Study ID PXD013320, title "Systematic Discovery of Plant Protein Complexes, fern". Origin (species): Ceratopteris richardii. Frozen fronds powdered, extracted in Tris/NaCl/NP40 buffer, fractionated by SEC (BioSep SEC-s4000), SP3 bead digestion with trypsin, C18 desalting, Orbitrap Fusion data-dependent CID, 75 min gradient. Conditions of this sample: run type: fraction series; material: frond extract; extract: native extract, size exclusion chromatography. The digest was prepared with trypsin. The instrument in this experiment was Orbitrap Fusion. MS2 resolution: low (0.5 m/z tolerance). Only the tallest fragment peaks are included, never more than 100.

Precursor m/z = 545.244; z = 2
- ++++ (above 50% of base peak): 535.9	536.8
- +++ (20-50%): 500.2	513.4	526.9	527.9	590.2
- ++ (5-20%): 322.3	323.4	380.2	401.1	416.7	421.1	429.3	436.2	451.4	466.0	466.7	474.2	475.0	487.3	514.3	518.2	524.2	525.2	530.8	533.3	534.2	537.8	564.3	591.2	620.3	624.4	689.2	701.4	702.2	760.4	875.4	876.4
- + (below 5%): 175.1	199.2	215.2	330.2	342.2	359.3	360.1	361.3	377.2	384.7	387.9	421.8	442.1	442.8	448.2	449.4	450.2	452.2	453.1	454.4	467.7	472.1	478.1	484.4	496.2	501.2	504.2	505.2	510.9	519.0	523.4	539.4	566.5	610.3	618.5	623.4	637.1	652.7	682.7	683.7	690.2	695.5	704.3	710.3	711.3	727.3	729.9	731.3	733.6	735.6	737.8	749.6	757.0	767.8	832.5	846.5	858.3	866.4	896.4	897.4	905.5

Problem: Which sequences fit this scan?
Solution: DVDAVDENGR [high, 99%]

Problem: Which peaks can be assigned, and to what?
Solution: y(1) (175.1), b(4) (401.1), b(5) (500.2), b(5) 13C (501.2), parent-18^2 (535.9), y(5) (590.2), y(5) 13C (591.2), y(6) (689.2), y(6) 13C (690.2), y(7) (760.4), y(8) (875.4)

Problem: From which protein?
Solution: Chromo domain-containing protein (KP509_38G054000, A0A8T2Q5Y1), residues 205 to 214.

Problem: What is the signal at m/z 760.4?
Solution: The ion y(7) accounts for m/z 760.4: the last 7 residues (AVDENGR), charge 1+.

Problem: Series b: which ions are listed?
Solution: b4 and b5.